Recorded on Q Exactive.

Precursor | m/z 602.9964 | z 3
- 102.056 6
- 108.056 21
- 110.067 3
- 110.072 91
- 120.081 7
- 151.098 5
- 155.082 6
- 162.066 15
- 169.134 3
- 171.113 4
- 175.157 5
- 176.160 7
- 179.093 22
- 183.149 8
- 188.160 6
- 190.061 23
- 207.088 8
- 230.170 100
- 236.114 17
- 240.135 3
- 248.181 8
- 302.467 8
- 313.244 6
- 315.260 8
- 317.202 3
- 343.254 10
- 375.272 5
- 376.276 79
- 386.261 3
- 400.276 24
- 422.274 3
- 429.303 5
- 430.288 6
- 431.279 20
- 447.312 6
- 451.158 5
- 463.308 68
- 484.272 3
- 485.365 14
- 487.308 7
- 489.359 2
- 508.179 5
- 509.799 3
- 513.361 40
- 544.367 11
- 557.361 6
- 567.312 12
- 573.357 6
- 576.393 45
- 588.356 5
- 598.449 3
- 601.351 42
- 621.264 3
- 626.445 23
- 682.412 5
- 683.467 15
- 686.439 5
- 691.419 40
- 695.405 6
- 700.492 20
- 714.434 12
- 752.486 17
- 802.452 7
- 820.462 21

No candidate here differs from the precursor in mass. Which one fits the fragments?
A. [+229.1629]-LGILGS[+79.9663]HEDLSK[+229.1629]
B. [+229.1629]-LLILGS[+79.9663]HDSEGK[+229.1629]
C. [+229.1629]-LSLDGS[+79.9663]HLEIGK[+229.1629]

(A)

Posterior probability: 99%
Fragment assignments: {"y1": 376.276, "y2": 463.308, "y3": 576.393, "y4": 691.419, "y5": 820.462, "b1": 343.254, "b2": 400.276, "b3": 513.361, "b4": 626.445, "b5": 683.467, "y5-H2O": 802.452, "b6-H3PO4": 752.486, "b8-H3PO4++": 509.799, "b9-H3PO4++": 567.312, "a1": 315.260, "a3": 485.365, "a4": 598.449, "int. GI": 171.113, "imm(E)": 102.056, "imm(H)": 110.072, "whole tag": 230.170}